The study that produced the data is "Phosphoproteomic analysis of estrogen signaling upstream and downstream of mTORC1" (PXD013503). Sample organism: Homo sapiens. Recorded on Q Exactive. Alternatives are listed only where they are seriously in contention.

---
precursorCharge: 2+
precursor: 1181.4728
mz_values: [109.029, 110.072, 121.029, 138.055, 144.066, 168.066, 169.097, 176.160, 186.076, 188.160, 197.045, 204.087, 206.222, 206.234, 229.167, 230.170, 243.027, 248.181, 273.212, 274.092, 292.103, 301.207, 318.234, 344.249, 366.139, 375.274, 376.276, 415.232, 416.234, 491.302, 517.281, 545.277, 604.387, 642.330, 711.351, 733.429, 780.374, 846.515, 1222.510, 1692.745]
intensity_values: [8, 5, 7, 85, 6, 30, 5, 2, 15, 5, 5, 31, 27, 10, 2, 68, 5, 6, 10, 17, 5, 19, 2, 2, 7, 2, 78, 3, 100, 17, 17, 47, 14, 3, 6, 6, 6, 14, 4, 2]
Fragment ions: whole tag 230.170; a1 273.212; b1 301.207; y1 376.276; b2 416.234; y2 491.302; a3 517.281; b3 545.277; y3 604.387; b4 642.330; b5-H3PO4 711.351; y4 733.429; y5 846.515
Putative peptide: [+229.1629]-ADEPS[+79.9663]S[+79.9663]EES[+79.9663]DLEIDK[+229.1629]
Estimated probability: 0.99
Modifications: a TMT 6/10/11-plex tag on the N-terminus, phosphorylation on S5, phosphorylation on S6, phosphorylation on S9 and a TMT 6/10/11-plex tag on K15 | Monoisotopic mass: 2360.9357 Da | Error: -2.0 ppm | Backbone bonds with an ion: 9 of 14 | Order not shown by the fragments: S5-D10